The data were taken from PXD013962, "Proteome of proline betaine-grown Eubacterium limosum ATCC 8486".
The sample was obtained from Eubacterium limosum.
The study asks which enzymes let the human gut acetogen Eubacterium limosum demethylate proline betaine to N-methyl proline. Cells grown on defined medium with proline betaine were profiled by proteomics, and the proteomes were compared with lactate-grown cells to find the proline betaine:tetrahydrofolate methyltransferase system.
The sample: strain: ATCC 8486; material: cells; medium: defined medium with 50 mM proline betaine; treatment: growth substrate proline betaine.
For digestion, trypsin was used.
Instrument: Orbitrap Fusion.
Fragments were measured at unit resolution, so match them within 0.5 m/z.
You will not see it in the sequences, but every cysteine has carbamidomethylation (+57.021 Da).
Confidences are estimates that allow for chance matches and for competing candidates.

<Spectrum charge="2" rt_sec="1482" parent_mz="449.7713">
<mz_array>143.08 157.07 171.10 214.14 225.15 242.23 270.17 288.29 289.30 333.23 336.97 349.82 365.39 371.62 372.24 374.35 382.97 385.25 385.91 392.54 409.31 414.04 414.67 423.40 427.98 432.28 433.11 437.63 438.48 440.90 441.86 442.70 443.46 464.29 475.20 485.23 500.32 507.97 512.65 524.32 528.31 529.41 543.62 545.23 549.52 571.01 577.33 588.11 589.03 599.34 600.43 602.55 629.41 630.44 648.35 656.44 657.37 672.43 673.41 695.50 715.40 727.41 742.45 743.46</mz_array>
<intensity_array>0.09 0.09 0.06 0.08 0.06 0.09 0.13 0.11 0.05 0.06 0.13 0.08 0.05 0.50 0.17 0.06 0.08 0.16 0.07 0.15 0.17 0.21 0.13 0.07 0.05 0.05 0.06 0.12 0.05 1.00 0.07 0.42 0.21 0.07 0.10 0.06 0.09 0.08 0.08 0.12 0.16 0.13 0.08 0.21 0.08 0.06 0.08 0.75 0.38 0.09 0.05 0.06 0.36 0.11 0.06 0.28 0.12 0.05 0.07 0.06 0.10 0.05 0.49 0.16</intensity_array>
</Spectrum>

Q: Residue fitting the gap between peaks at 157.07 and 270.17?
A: With a residue mass of 113.08, leucine or isoleucine (L/I) matches the gap of 113.10.

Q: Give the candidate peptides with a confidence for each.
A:
1. GVLTNPLGK (prob. 99%)

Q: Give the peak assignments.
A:
528.31 → y5
629.41 → y6
742.45 → y7
371.62 → y7++
157.07 → b2
270.17 → b3
485.23 → b5
695.50 → b7
242.23 → a3
440.90 → precursor-H2O++
630.44 → y6 13C
743.46 → y7 13C

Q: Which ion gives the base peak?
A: m/z 440.90 is due to precursor-H2O++, that is, the whole peptide after loss of water.

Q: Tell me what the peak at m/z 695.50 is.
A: m/z 695.50 is b7: the first 7 residues (GVLTNPL), charge 1+.